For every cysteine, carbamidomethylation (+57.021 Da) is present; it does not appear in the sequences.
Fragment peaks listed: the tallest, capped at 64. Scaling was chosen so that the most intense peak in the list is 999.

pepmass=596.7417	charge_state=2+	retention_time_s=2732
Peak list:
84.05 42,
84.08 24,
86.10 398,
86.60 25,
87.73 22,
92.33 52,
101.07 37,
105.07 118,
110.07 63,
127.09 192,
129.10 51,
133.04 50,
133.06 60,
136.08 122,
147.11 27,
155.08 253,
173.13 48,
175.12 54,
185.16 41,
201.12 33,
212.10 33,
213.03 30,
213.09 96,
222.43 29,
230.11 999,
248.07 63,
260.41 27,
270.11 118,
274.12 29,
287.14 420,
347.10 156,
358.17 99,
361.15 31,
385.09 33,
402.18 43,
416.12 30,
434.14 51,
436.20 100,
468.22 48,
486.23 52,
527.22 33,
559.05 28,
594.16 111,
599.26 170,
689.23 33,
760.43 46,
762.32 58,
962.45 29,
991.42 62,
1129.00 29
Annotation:
133.06 → y1+ +N
230.11 → y2+ +P
287.14 → y3+ +G
358.17 → y4+ +A
486.23 → y5+ +Q
248.07 → b2+ +SC
594.16 → b5+ +GEC
212.10 → y2-H2O+
213.09 → y2-NH3+
270.11 → y3-NH3+
416.12 → b4-H2O+
689.23 → b6-H2O+
127.09 → internal-GP-CO
155.08 → internal-GP
274.12 → internal-CI
347.10 → internal-CGE
402.18 → internal-CIQ
84.05 → immonium E-H2O
86.10 → immonium L/I
101.07 → immonium Q
133.04 → immonium C(cam)
Call: SCGECIQAGPN
Reliability: confident, 99%
Mods: only the fixed ones
Calculated mass: 1191.4649 Da
Cleavages seen: 7 of 10
From protein: Integrin beta-1 (Itgb1, P09055)
Protein positions: 34-44
Protein's organism: Mus musculus
Specificity: one end was not made by the enzyme
Order not fixed by the main ion series: S1-C2, G3-C5

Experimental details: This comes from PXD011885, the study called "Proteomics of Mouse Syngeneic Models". In terms of species, the sample is from Mus musculus. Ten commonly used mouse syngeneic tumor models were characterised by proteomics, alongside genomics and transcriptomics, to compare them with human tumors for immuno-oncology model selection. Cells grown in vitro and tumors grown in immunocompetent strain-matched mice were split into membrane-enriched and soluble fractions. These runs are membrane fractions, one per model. Experimental condition: strain: 4T1; tumor type: breast cancer; extract: membrane-enriched fraction. Digestion was done with trypsin. Instrument: Q Exactive (fragmentation by HCD).